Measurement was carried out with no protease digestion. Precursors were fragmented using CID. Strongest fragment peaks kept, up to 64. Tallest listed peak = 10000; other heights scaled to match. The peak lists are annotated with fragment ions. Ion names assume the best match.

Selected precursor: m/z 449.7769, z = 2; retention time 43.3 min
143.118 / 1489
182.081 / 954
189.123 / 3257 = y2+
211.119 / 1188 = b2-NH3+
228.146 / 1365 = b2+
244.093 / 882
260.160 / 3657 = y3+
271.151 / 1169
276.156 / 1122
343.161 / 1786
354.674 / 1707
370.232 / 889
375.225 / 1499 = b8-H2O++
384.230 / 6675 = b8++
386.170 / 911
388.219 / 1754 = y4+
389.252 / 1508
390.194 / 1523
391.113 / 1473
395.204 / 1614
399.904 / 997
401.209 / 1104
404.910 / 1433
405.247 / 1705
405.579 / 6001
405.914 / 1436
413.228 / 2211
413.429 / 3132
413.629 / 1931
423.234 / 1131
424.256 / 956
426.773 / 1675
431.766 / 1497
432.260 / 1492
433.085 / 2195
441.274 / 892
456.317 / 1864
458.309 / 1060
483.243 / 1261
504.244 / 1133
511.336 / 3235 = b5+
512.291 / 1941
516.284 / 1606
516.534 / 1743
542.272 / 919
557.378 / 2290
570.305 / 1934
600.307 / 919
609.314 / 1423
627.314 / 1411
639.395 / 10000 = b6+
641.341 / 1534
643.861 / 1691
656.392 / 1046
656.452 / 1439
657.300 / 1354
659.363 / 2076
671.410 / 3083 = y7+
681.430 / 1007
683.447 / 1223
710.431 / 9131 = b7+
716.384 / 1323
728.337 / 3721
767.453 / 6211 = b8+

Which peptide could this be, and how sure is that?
{"ARLGLQAGL": "99%"}

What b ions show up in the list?
b2, b5, b6, b7 and b8.

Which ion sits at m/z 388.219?
The peak at m/z 388.219 comes from y4+, that is, the last 4 residues (QAGL), charge 1+.

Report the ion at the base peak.
m/z 639.395 is assigned as b6+, that is, the first 6 residues (ARLGLQ), charge 1+.

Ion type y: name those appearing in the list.
y2, y3, y4 and y7.